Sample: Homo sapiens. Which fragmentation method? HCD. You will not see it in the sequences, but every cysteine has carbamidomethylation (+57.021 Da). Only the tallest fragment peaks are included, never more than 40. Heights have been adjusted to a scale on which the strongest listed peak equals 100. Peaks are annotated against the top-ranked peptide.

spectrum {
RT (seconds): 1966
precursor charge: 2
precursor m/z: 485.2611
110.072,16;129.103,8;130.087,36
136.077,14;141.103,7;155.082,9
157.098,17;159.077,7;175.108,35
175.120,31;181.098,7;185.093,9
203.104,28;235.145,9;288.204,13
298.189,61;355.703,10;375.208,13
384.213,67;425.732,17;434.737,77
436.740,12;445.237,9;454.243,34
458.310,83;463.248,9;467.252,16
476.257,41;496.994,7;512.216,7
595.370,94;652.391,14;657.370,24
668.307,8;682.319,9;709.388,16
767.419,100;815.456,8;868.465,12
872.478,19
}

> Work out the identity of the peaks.
y1 +R 175.120
y2 +I 288.204
y4 +GI 458.310
y5 +H 595.370
y5^2 298.189
y6^2 +D 355.703
y7 +G 767.419
y7^2 384.213
y8 +T 868.465
y8^2 434.737
b2 +TT 203.104
b5 +GDH 512.216
b7 +GI 682.319
y7-H2O^2 375.208
y8-H2O^2 425.732
b2-H2O 185.093
a2 175.108
parent-H2O^2 476.257
internal-TG 159.077
Imm-H 110.072

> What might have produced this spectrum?
TTGDHGIIR
How sure: firm

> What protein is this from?
Coatomer subunit alpha (COPA, P53621), residues 554 to 562.